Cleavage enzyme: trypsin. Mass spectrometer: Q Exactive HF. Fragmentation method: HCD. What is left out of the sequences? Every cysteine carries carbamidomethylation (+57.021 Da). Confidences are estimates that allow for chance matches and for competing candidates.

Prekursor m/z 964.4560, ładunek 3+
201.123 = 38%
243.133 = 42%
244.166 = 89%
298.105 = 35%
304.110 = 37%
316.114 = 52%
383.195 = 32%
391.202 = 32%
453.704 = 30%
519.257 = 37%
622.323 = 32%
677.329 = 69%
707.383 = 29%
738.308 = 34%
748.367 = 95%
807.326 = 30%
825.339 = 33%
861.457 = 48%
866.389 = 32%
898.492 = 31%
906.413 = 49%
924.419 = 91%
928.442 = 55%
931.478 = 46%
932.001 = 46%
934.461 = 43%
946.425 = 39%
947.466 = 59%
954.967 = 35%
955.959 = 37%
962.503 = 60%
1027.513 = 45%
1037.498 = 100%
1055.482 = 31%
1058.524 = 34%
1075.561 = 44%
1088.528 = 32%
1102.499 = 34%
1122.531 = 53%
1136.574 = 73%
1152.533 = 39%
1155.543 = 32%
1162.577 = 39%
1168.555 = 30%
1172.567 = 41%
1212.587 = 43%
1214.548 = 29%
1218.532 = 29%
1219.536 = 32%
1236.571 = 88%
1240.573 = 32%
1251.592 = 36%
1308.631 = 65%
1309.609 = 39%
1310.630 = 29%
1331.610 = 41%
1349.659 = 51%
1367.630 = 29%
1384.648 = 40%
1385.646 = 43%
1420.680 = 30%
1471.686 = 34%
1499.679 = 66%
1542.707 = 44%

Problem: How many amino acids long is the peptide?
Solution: The peptide has 28 residues.

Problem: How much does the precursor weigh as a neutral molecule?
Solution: In daltons, 2890.346, from (m/z − 1.00728) × 3.

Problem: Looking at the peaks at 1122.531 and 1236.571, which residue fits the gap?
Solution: The spacing of 114.040 matches asparagine (N), whose residue mass is 114.043.

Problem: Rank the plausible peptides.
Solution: AHGGSAQESVLVDGYALNCTIASQAM[Oxidation]PK
Confidence: 0.99

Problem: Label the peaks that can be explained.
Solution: 244.166 (y2+) | 391.202 (y3+) | 453.704 (b10-H2O++) | 519.257 (b11++) | 677.329 (y6+) | 738.308 (b8+) | 748.367 (y7+) | 807.326 (b9-H2O+) | 825.339 (b9+) | 861.457 (y8+) | 906.413 (b10-H2O+) | 924.419 (b10+) | 962.503 (y9+) | 1037.498 (b11+) | 1058.524 (y10-CH4SO+) | 1122.531 (y10+) | 1136.574 (b12+) | 1172.567 (y11-CH4SO+) | 1219.536 (y11-NH3+) | 1236.571 (y11+) | 1251.592 (b13+) | 1308.631 (b14+) | 1349.659 (y12+) | 1420.680 (y13+) | 1471.686 (b15+) | 1542.707 (b16+)

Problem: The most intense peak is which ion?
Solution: At m/z 1037.498 the ion is b11+, which denotes the first 11 residues (AHGGSAQESVL), charge 1+.

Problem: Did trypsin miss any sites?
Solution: No.

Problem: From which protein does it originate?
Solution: T-complex protein 1 subunit alpha (pdam_00013600, A0A3M6U269, Pocillopora damicornis), residues 206 to 233 (not unique: other genes encoding it, 1).

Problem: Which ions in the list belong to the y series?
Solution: y2, y3, y6, y7, y8, y9, y10, y11, y12 and y13.